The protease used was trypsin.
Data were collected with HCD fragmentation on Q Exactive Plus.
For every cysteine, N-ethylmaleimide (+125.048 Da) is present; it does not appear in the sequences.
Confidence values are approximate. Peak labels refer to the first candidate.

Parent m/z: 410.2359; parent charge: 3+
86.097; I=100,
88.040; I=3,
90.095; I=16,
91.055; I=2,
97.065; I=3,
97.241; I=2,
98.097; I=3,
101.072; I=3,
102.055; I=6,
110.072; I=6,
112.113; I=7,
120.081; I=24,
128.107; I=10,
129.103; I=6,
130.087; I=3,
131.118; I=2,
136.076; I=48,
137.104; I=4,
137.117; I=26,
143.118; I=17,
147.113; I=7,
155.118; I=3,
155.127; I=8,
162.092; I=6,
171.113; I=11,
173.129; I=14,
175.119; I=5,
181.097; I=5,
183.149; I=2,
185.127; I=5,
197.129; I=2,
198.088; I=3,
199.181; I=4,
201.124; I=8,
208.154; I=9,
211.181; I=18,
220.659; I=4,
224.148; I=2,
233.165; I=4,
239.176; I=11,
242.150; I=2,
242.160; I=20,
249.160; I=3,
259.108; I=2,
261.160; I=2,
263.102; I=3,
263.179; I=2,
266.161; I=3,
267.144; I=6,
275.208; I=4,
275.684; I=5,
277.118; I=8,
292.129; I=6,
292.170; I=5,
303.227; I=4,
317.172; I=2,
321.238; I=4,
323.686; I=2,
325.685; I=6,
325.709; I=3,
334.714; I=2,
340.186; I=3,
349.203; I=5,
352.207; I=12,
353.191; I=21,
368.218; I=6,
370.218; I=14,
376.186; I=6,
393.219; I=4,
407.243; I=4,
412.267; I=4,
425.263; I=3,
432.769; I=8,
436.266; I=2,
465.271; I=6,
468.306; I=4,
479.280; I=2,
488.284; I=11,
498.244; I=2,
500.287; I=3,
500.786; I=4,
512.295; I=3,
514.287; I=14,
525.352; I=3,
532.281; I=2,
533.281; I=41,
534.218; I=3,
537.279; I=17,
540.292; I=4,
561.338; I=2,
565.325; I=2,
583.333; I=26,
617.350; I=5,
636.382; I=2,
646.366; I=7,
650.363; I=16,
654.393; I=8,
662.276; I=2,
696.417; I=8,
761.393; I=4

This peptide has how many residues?
The peptide is 10 residues long.

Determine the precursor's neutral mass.
(m/z − 1.00728) × 3 = 1227.686 Da.

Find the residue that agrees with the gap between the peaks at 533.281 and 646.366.
Delta = 113.085; match: leucine or isoleucine (L/I) (residue mass 113.084).

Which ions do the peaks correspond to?
155.127: y1+; 242.160: y2+; 370.218: y3+; 533.281: y4+; 267.144: y4++; 646.366: y5+; 323.686: y5++; 761.393: y6+; 208.154: b2+; 321.238: b3+; 468.306: b4+; 583.333: b5+; 292.170: b5++; 696.417: b6+; 137.117: y1-H2O+; 224.148: y2-H2O+; 352.207: y3-H2O+; 353.191: y3-NH3+; 303.227: b3-H2O+; 565.325: b5-H2O+; 233.165: internal LF-CO; 261.160: internal LF; 263.102: internal FD; 292.129: internal YQ; 376.186: internal LFD; 512.295: internal K[Label:13C(6)15N(2)]LFD; 86.097: imm(L/I); 88.040: imm(D); 101.072: imm(Q); 120.081: imm(F); 136.076: imm(Y)

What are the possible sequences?
AK[Label:13C(6)15N(2)]LFDLYQSK[Label:13C(6)15N(2)]
Chance of being right: 0.99
Not ruled out: none close